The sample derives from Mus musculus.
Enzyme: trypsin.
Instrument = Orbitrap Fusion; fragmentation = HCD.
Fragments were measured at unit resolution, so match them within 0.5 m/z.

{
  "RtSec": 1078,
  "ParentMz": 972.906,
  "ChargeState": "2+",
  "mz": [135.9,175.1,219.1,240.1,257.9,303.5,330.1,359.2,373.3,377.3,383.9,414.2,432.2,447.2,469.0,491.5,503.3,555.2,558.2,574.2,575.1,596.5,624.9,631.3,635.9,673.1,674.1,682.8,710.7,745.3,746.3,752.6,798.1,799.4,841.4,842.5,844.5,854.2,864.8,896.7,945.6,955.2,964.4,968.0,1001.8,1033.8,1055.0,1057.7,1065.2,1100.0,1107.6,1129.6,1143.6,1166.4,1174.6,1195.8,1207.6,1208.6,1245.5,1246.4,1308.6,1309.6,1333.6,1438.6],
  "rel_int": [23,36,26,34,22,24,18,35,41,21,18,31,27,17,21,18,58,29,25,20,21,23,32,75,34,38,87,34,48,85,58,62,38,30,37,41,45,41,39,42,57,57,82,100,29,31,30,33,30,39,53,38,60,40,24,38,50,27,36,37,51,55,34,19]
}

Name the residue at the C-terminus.
Arginine (R)

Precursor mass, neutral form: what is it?
1943.797 Da, calculated as (m/z − 1.00728) × 2.

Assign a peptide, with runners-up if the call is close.
M[Oxidation]AGTMETSEM[Oxidation]VNGAAEQR
Certainty: near certain

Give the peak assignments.
  175.1 y1
  432.2 y3
  503.3 y4
  574.2 y5
  631.3 y6
  745.3 y7
  844.5 y8
  1207.6 y11
  1308.6 y12
  219.1 b2
  377.3 b4
  1208.6 y11+i

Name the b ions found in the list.
b2 and b4.

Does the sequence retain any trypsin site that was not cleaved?
The peptide contains none.